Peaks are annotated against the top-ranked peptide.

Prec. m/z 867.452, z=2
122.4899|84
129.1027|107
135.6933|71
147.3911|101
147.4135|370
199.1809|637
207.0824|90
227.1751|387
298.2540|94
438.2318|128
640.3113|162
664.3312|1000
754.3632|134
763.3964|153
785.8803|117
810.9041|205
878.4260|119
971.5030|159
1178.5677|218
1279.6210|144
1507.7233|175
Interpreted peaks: 438.2318 y3, 664.3312 y5, 763.3964 y6, 878.4260 y7, 1178.5677 y10, 1279.6210 y11, 640.3113 y11^2+, 1507.7233 y13, 754.3632 y13^2+, 810.9041 y14^2+, 227.1751 b2, 971.5030 b9, 129.1027 y1-H2O, 785.8803 b14-NH3^2+, 199.1809 a2
Best hit: ILLDTGDKDVPEYQK
Match probability: 0.99
Other contenders: none close
Modified residues: none
Theoretical neutral mass: 1732.8883 Da
Bond coverage: 8 of 14
From protein: Beta-lactamase-like protein 2 homolog (LOC113501039, A0A7E5WBM1)
Residues: 43-57
Species: Trichoplusia ni
Residues the ladder does not order: L3-D4, G6-K8, P11-E12, Y13-K15

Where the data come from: Species listed for the study: Spodoptera frugiperda and Trichoplusia ni. Recorded for this sample: strain: High Five; material: cells; extract: tryptic peptides, high pH reversed-phase prefractionated; method: MaxQuant Andromeda peak list, HCD FTMS. Proteolysis: trypsin. Fragment m/z values are singly charged equivalents where a charge could be assigned, and as recorded otherwise.